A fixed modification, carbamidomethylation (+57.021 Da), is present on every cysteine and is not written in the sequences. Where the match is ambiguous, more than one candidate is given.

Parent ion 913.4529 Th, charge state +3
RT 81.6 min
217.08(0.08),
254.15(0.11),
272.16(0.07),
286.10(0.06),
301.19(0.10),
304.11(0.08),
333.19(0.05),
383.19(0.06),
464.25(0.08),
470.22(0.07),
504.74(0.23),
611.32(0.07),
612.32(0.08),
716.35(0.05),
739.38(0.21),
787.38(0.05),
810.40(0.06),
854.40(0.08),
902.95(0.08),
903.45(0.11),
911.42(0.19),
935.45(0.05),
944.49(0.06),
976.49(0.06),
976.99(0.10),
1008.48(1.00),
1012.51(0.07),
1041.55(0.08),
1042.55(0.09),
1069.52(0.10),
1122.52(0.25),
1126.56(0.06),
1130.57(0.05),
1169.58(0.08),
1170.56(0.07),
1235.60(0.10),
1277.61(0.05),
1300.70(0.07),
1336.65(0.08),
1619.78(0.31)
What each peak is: y3 at 301.19 | y4 at 464.25 | y5 at 611.32 | y7 at 739.38 | y8 at 854.40 | y9 at 911.42 | y10 at 1008.48 | y10++ at 504.74 | y11 at 1122.52 | y12 at 1235.60 | y13 at 1336.65 | y15 at 1619.78 | y15++ at 810.40 | y17++ at 902.95 | y18++ at 976.49 | y20++ at 1069.52 | y22++ at 1169.58 | y24++ at 1277.61 | b3 at 272.16 | b7 at 716.35 | b8 at 787.38 | b3-H2O at 254.15 | b4-H2O at 383.19 | b5-H2O at 470.22 | int. SE at 217.08 | int. SES-H2O at 286.10 | int. SES at 304.11 | int. FGK at 333.19 | int. PWTLN at 612.32 | y17++ isotope at 903.45 | y18++ isotope at 976.99
Best candidate: ALSESLDAFGKPWTLNPGDGAFYGPK
P(correct): 99%
Mods: none
Bond coverage: 18 of 25
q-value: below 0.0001
Order not fixed by the main ion series: A1-L2, S5-L6, G10-K11, P12-W13, G20-A21, G24-K26

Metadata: Sample source (organism): Nasonia vitripennis. The proteins were cleaved with trypsin. Instrument = Q Exactive HF.